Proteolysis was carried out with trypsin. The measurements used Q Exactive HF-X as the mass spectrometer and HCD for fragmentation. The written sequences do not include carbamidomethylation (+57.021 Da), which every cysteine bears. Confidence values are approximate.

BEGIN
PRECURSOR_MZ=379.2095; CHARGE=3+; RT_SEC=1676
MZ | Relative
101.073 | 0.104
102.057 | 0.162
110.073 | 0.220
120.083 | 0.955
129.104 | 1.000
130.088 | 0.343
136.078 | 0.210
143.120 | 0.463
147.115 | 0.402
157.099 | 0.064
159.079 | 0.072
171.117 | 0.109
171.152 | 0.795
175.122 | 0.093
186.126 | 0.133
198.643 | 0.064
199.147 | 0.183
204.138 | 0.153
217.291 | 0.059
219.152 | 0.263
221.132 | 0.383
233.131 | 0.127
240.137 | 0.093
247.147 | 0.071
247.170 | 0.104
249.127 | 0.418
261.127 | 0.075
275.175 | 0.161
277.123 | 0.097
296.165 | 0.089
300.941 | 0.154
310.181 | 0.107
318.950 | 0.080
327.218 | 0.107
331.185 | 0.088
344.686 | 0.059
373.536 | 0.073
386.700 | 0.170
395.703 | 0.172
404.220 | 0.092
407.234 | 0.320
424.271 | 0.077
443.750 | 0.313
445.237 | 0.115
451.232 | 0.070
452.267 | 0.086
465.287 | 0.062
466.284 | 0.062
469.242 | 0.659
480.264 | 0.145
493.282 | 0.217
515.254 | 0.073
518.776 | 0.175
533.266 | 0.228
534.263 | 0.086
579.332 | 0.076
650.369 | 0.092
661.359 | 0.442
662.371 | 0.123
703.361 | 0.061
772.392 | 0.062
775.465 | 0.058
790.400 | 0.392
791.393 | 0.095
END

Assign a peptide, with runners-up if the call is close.
VVFEKEEAGK (99%)

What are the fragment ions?
129.104 [y1-H2O+], 120.083 [imm F], 171.152 [a2+], 469.242 [y8++], 661.359 [y6+], 249.127 [internal FE-CO], 147.115 [y1+], 790.400 [y7+], 130.088 [y1-NH3+], 219.152 [internal VF-CO], 533.266 [y5+], 199.147 [b2+], 518.776 [y9++], 395.703 [y7++], 386.700 [y7-H2O++], 102.057 [imm E], 275.175 [y3+], 204.138 [y2+], 186.126 [y2-H2O+], 277.123 [internal FE], 404.220 [y4+], 331.185 [y6++], 534.263 [internal FEKE], 373.536 [precursor-NH3+++], 515.254 [y5-H2O+], 247.147 [internal VF], 772.392 [y7-H2O+]